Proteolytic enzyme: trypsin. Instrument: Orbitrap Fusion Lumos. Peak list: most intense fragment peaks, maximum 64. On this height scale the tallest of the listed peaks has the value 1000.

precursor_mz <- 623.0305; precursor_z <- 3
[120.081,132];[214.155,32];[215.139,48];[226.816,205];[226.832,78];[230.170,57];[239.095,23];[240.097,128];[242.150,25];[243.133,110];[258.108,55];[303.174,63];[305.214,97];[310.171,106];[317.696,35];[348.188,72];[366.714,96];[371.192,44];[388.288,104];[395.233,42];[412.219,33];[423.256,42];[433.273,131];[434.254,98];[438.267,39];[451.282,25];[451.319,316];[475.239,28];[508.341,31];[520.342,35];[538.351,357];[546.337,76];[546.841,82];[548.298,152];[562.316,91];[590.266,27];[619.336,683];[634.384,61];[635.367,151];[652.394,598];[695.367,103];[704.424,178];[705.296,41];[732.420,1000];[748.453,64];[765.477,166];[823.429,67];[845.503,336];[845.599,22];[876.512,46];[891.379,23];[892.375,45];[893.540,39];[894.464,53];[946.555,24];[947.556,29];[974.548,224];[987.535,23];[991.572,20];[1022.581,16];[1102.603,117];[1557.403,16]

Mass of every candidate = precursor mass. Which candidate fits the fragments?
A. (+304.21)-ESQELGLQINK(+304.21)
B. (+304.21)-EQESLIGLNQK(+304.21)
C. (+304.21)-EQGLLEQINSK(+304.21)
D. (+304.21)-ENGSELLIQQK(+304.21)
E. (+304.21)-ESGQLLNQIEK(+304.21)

Result: C, (+304.21)-EQGLLEQINSK(+304.21). Matches (b and y ions) = 2 for A, 3 for B, 13 for C, 3 for D and 2 for E.

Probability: 99%
Assigned peaks:
internal QI-CO 214.155
internal LE-CO 215.139
internal EQ-H2O 240.097
internal QI 242.150
internal LE 243.133
internal EQ 258.108
whole tag 305.214
y3-H2O++ 317.696
internal LEQ 371.192
b1 434.254
y5-H2O++ 438.267
y1 451.319
y2-H2O 520.342
y2 538.351
b2 562.316
b3 619.336
y3-H2O 634.384
y3-NH3 635.367
y3 652.394
a4 704.424
b4 732.420
y4-NH3 748.453
y4 765.477
b5 845.503
y5-NH3 876.512
y5 893.540
a6 946.555
a6 M+1 947.556
b6 974.548
y6 1022.581
b7 1102.603
Probably co-isolated: (+304.21)-QPEK(+304.21)VEFMWDDYHR (4+, m/z 622.82): y3 475.239, y4 590.266, y5 705.296, y6 891.379